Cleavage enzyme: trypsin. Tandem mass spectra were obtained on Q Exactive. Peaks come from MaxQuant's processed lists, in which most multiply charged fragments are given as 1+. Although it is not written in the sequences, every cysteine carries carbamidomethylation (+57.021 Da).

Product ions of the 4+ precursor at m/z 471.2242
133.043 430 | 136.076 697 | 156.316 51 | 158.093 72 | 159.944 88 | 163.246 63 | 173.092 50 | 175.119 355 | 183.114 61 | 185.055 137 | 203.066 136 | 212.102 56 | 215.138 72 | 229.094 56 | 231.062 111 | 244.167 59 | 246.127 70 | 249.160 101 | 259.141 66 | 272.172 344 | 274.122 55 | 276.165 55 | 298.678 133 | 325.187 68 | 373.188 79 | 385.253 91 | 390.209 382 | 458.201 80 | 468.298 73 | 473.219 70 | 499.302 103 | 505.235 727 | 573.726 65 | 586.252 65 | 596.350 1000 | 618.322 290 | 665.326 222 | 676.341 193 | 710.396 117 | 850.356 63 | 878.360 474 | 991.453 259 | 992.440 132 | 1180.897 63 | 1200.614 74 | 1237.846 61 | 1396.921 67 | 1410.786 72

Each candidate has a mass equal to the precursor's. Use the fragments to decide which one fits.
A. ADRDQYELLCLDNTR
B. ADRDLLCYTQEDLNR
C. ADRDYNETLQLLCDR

Choice A (ADRDQYELLCLDNTR). Matched b and y ions stand at 9 for A, 3 for B and 3 for C.

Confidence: confident
Fragment matches:
133.043,C(cam) immonium
136.076,Y immonium
158.093,y1-NH3
175.119,y1
246.127,internal LC-CO
259.141,y2-NH3
274.122,internal LC
276.165,y2
373.188,y3-NH3
390.209,y3
458.201,b4
505.235,y4
586.252,b5
618.322,y5
878.360,b7
991.453,b8